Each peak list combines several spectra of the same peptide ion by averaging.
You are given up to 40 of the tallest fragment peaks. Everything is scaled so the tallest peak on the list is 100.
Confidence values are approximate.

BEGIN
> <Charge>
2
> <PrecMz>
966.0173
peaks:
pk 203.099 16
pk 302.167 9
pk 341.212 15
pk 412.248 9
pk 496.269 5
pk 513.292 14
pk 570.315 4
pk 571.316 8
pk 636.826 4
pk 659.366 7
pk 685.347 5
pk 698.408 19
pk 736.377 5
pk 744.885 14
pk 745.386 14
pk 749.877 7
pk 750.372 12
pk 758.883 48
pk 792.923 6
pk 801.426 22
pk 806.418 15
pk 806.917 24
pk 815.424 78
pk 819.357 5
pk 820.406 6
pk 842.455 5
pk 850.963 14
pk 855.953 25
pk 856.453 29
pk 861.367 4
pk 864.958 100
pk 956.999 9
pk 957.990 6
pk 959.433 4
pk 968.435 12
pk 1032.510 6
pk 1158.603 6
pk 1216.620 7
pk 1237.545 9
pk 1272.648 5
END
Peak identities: 203.099 = y2; 302.167 = y3; 659.366 = y6; 341.212 = b3; 412.248 = b4; 513.292 = b5; 570.315 = b6; 698.408 = b7; 1158.603 = b11; 1272.648 = b13; 636.826 = b13^2; 685.347 = b14^2; 758.883 = b15^2; 815.424 = b16^2; 864.958 = b17^2; 496.269 = b5-NH3; 749.877 = b15-H2O^2; 750.372 = b15-NH3^2; 806.418 = b16-H2O^2; 806.917 = b16-NH3^2; 855.953 = b17-H2O^2; 856.453 = b17-NH3^2; 956.999 = p-H2O^2
Shortlist:
#1 QLVATGKPESFGGPFLVPS [99%]
Mods: none
Explained intensity: 76%
Bond coverage: 11 of 18

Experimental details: The sample was sourced from Zea mays. Peptides were fragmented with CID.